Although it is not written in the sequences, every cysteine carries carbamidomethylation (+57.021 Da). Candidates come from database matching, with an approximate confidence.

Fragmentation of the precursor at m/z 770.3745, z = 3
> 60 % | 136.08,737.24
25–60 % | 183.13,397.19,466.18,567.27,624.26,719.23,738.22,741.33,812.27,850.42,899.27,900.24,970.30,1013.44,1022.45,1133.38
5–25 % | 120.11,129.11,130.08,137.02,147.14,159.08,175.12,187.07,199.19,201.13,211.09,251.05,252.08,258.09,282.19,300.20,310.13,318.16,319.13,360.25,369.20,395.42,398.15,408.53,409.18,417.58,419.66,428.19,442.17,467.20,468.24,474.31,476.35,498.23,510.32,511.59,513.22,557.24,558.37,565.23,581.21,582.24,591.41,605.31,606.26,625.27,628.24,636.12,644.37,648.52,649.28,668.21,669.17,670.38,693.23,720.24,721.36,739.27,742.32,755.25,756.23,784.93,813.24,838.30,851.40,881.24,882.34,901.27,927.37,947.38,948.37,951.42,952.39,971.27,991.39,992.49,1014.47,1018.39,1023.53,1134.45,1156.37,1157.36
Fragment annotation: immonium F (120.11); y1 (175.12); y3 (319.13); b8++ (419.66); b4 (442.17); y4 (466.18); y4 iso1 (467.20); b9++ (476.35); b5 (557.24); y5 (581.21); b12++ (606.26); y13++ (644.37); y6 (668.21); y6 iso1 (669.17); b6 or b13++ (670.38); y7-H2O (737.24); y7-H2O iso1 (738.22); b7 (741.33); b7 iso1 (742.32); y7 (755.25); y7 iso1 (756.23); y16++ (784.93); y8 (812.27); y8 iso1 (813.24); b8 (838.30); y9-H2O (881.24); y9 (899.27); y9 iso1 (900.24); b9 (951.42); y10 (970.30); y10 iso1 (971.27); b10 (1022.45); b10 iso1 (1023.53); y12 (1156.37); y12 iso1 (1157.36)
Likeliest peptide: LKAEDLAPLAMGEASGSSDFGSR - 99%
PTMs: none | Monoisotopic mass: 2308.1005 Da | Precursor error: +0.5 ppm | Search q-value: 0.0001 | Observed mass: 2308.102 Da | Residues the ladder does not order: L1-E4, L6-A7, G21-S22

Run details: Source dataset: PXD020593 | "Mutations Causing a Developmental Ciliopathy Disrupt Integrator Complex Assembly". Species in the dataset: Drosophila melanogaster and Homo sapiens. Sample conditions: strain: S2. Proteins were digested with trypsin. Instrument | Orbitrap Fusion. Fragments were measured at unit resolution, so match them within 0.5 m/z.